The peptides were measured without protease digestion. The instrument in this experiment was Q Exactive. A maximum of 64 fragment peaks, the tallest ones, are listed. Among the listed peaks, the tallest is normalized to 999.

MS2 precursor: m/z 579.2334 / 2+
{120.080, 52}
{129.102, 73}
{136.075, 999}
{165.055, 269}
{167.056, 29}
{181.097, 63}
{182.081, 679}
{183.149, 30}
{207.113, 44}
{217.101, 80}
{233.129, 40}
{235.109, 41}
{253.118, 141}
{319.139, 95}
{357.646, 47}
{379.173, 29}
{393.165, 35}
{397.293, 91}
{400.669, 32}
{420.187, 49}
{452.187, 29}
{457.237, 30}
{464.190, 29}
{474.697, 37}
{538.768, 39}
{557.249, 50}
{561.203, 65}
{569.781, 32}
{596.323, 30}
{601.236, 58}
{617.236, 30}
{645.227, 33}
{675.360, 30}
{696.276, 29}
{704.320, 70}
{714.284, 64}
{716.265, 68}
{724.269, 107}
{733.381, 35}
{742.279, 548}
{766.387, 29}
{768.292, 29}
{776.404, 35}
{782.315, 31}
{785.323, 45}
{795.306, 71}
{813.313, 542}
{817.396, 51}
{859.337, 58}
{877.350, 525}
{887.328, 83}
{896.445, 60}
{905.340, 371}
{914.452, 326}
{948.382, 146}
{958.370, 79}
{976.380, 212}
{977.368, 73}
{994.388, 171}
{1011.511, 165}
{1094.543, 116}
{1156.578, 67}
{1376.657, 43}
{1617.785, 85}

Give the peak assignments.
182.081,y1+ +Y
253.118,y2+ +A
782.315,y7+
994.388,y9+ +PD
742.279,b7+
905.340,b8+ +Y
976.380,b9+ +A
235.109,y2-H2O+
724.269,b7-H2O+
887.328,b8-H2O+
958.370,b9-H2O+
233.129,a2+
714.284,a7+
877.350,a8+
948.382,a9+
464.190,int(PDGHG)
136.075,Imm-Y

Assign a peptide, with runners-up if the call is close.
1. YPDGHGDYAY | 0.99
Likely co-fragmented peptide: M[+15.9949]PPLFHTHY/2 at m/z 579.78, with y2+ 319.139, y3+ 420.187, y4+ 557.249, y5+ 704.320, y6+ 817.396, y7+ 914.452, y8+ 1011.511